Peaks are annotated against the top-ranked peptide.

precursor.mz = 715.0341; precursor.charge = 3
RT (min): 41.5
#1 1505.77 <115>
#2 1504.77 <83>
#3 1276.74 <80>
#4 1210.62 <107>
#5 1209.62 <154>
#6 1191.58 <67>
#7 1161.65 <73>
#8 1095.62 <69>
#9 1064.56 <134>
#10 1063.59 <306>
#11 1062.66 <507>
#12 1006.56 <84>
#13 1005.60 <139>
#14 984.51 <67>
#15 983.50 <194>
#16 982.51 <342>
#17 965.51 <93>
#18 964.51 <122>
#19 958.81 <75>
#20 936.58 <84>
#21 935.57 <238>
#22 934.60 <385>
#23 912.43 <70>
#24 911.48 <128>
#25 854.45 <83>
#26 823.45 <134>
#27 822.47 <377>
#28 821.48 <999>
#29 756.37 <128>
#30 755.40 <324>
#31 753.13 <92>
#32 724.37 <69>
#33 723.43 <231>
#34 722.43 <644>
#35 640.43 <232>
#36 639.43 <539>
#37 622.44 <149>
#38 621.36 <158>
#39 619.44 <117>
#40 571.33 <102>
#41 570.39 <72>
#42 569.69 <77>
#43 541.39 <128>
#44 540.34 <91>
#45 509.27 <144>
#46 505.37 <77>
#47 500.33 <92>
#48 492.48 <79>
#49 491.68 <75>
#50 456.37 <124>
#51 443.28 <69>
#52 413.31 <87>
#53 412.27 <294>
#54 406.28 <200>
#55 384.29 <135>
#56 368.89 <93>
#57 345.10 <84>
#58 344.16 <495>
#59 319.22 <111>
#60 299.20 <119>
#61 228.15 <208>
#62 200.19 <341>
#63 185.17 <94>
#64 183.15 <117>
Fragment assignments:
200.19 a2 or y2-H2O
228.15 b2
319.22 y3
368.89 b8^2
384.29 a4
406.28 y4
412.27 b4
413.31 b4+i
505.37 y5
509.27 b6-NH3
541.39 b11^2
569.69 b12^2
619.44 y6
621.36 b7-H2O
639.43 b7
640.43 b7+i
722.43 y7
723.43 y7+i
753.13 y15^2
821.48 y8
822.47 y8+i
934.60 y9
935.57 y9+i
958.81 y20^2
964.51 b10-H2O
982.51 b10
983.50 b10+i
1005.60 y10
1006.56 y10+i
1062.66 y11
1063.59 y11+i
1161.65 y12
1191.58 b13-H2O
1209.62 b13
1210.62 b13+i
1276.74 y13
1504.77 y15
Proposed sequence: QVPSGGLPMDVGAIVCNVSTAK, firm
Molecular formula: C91H155N25O30S2 | Calculated monoisotopic mass: 2142.0813 Da | Precursor error: -0.4 ppm | Intensity explained: 72% | Backbone bonds with an ion: 15 of 21

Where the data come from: Sample conditions: organism: enrichment culture (Acetobacterium wieringae and Comamonas sp.); material: cells; medium: H2/bicarbonate minimal medium; treatment: isoprene; time: 10 days. Digestion enzyme: trypsin. The instrument in this experiment was Orbitrap Fusion Lumos; ions were fragmented by HCD. Low-resolution MS/MS; allow 0.5 m/z on fragment masses.